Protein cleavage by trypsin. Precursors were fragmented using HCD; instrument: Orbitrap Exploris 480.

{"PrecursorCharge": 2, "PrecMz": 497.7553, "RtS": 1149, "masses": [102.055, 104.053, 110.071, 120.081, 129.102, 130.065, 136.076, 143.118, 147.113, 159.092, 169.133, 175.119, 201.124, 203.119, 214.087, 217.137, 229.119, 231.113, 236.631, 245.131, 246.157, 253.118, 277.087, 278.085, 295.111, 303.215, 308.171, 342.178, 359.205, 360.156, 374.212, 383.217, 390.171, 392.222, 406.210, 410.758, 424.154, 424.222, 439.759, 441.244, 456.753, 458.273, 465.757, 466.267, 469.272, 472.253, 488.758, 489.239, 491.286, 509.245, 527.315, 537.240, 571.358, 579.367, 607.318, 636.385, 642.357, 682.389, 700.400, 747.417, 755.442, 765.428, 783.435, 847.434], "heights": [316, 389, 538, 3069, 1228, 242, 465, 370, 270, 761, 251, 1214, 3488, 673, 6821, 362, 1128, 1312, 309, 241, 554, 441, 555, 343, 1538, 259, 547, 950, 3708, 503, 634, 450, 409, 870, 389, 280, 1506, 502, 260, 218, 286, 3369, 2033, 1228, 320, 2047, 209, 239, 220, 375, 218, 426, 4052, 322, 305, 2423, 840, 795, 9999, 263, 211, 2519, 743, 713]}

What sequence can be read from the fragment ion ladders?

The precursor sits at m/z 497.7553 with charge 2+, so the neutral mass is 993.496 Da.

y series, C-terminal residue first, counted from water plus a proton (19.018):
y1 175.119: +156.101 = R
y3 359.205: +184.086 = a gap that could be P + S
y4 458.273: +99.068 = V
y5 571.358: +113.085 = L/I
y6 700.400: +129.042 = E
y7 847.434: +147.034 = M(+15.99)
From: last y ion; to: whole peptide (MH+); difference: 147.07 = F

b series, N-terminal residue first, counted from a proton (1.007):
b2 295.111: +294.104 = a gap that could be F + M(+15.99), or M + Y
b3 424.154: +129.043 = E
b4 537.240: +113.086 = L/I

Together the steps give FM[Oxidation]ELV[184.086]R, with each open stretch written as its mass. Read L as L or I.

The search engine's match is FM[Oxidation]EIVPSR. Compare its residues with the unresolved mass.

184.086 = PS (calculated 184.085)
The whole peptide comes to 993.495 Da, against 993.496 measured.

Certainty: 99%
Fragment ions:
| m/z | ion |
|---|---|
| 102.055 | imm(E) |
| 104.053 | imm(M) |
| 120.081 | imm(F) |
| 175.119 | y1 |
| 231.113 | b2-CH4SO |
| 277.087 | M[Oxidation]E internal |
| 295.111 | b2 |
| 342.178 | y3-NH3 |
| 359.205 | y3 |
| 360.156 | b3-CH4SO |
| 390.171 | M[Oxidation]EI internal |
| 392.222 | y7-CH4SO^2+ |
| 424.154 | b3 |
| 424.222 | y7^2+ |
| 441.244 | y4-NH3 |
| 458.273 | y4 |
| 465.757 | precursor-CH4SO^2+ |
| 489.239 | precursor-NH3^2+ |
| 509.245 | a4 |
| 537.240 | b4 |
| 571.358 | y5 |
| 682.389 | y6-H2O |
| 700.400 | y6 |
| 783.435 | y7-CH4SO |
| 847.434 | y7 |
Probable co-eluting peptide: AVHLADKLAVPEAR (3+, m/z 497.29): y2 246.157, b3 308.171, y4 472.253, b6 607.318, y6 642.357, y7 755.442